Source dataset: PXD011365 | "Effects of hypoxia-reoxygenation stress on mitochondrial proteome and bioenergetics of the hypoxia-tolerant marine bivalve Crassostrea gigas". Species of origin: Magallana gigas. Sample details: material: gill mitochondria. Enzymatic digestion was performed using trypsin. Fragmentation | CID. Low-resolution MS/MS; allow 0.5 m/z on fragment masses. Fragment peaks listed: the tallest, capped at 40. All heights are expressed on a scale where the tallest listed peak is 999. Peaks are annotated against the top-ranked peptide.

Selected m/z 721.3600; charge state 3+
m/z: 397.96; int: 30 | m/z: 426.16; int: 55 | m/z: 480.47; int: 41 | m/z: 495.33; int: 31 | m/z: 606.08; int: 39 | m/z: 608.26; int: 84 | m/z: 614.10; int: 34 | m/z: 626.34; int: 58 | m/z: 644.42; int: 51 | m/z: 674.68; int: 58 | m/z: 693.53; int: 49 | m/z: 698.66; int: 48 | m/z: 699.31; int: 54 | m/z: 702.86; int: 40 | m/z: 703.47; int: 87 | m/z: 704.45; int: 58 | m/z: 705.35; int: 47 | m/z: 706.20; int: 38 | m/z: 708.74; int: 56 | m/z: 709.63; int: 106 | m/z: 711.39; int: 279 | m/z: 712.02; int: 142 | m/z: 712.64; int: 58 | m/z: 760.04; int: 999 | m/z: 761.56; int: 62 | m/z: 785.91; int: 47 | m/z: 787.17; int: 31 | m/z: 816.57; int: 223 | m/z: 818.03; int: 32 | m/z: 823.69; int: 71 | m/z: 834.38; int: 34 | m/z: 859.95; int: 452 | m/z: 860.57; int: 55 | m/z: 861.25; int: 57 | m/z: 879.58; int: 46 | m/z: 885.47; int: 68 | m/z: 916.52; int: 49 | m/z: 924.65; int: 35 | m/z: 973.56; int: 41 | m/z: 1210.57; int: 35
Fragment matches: 711.39 = y12++, 760.04 = y13++, 816.57 = y14++, 859.95 = y15++, 916.52 = y16++, 973.56 = y17++, 644.42 = b6, 495.33 = b9++, 608.26 = b11++, 426.16 = b4-H2O, 626.34 = b6-H2O
Suggested sequence: ESNLSIPFTPEDIADETKR - highly likely
Modified residues: none; Error: +2.0 ppm; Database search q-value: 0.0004; Order not shown by the fragments: E1-S2, F8-T9, P10-E11, D12-R19